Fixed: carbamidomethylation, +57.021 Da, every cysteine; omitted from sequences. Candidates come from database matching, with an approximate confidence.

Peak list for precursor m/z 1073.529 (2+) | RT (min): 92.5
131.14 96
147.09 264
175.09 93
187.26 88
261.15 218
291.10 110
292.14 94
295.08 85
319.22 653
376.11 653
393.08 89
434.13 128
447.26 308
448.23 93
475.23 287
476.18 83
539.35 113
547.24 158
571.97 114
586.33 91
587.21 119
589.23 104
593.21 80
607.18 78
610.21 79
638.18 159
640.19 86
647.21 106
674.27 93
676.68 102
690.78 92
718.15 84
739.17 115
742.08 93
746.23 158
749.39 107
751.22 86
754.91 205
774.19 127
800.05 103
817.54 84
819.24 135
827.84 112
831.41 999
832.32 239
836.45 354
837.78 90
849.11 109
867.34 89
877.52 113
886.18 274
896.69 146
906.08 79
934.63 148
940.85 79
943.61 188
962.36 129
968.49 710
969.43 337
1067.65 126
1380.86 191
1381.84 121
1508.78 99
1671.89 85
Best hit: MEDVYQTLVVHGQVLDSGR
Confidence: very strong, 99%
Modifications: none
Monoisotopic mass: 2145.0525 Da
Explained intensity: 66%
Protein: Breast cancer anti-estrogen resistance protein 1 (Bcar1, Q61140)
Protein's organism: Mus musculus
Peaks accounted for:
- y1, 175.09
- y3, 319.22
- y4, 434.13
- y5, 547.24
- y7, 774.19
- y8, 831.41
- y9, 968.49
- y10, 1067.65
- y13, 1380.86
- y13++, 690.78
- y14, 1508.78
- y14++, 754.91
- y15, 1671.89
- y15++, 836.45
- y16++, 886.18
- y17++, 943.61
- b2, 261.15
- b3, 376.11
- b4, 475.23
- b5, 638.18
- b7, 867.34
- b6-NH3, 749.39
- b8-H2O, 962.36
- a4, 447.26
- a5, 610.21
- b4 iso1, 476.18
- y8 iso1, 832.32
- y9 iso1, 969.43
- y13 iso1, 1381.84

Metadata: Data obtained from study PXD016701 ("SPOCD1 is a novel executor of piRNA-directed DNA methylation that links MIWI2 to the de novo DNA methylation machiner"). Sample origin: Mus musculus. The sample: material: foetal testis; time: embryonic day 16.5; genotype: wild type; treatment: benzonase; extract: anti-HA immunoprecipitation. The peptides come from proteins digested with trypsin. The peptide ions were fragmented by HCD; the mass spectrometer was Orbitrap Fusion Lumos. Fragment tolerance: 0.5 m/z.